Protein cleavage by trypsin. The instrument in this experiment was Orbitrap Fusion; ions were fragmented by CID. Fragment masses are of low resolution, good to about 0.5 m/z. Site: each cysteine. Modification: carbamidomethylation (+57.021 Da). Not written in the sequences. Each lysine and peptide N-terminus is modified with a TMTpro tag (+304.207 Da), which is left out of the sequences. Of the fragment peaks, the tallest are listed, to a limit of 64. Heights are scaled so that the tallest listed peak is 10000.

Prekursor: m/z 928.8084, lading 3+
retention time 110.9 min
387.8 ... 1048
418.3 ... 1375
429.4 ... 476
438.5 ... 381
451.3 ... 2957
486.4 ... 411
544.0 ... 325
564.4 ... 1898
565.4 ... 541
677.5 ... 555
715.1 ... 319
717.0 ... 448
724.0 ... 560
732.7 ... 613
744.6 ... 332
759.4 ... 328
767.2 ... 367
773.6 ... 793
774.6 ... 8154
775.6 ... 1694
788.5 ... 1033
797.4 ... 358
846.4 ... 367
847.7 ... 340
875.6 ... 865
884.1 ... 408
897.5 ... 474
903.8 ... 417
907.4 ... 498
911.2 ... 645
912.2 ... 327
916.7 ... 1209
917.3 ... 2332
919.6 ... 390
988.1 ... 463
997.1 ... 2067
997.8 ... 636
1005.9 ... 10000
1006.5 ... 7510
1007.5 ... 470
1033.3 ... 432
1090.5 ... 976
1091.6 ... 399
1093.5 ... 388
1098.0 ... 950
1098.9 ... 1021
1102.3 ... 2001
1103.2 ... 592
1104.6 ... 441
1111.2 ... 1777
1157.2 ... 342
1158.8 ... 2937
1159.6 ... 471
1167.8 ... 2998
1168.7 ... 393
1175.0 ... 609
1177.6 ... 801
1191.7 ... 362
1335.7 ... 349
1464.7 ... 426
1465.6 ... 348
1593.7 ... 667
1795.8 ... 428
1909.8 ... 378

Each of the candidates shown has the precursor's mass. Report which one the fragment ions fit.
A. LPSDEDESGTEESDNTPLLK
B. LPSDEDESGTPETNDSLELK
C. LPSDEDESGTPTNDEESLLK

A fits best. Matched b and y ions by option: 21 for A, 12 for B and 13 for C.

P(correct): 0.99
Fragment annotation: y(4)++ 387.8 | b(1) 418.3 | y(5)++ 438.5 | y(1) 451.3 | y(2) 564.4 | y(2) isotope 565.4 | y(3) 677.5 | b(11)-H2O++ 724.0 | y(4) 774.6 | y(4) isotope 775.6 | b(12)-H2O++ 788.5 | b(12)++ 797.4 | b(5) 846.4 | y(5) 875.6 | b(16)-H2O++ 997.1 | b(16)++ 1005.9 | b(7) 1090.5 | b(7) isotope 1091.6 | b(18)-H2O++ 1102.3 | y(7) 1104.6 | b(18)++ 1111.2 | b(19)-H2O++ 1158.8 | b(19)++ 1167.8 | b(8) 1177.6 | y(8) 1191.7 | b(10) 1335.7 | b(11) 1464.7 | b(11) isotope 1465.6 | b(12) 1593.7 | b(14) 1795.8 | b(15) 1909.8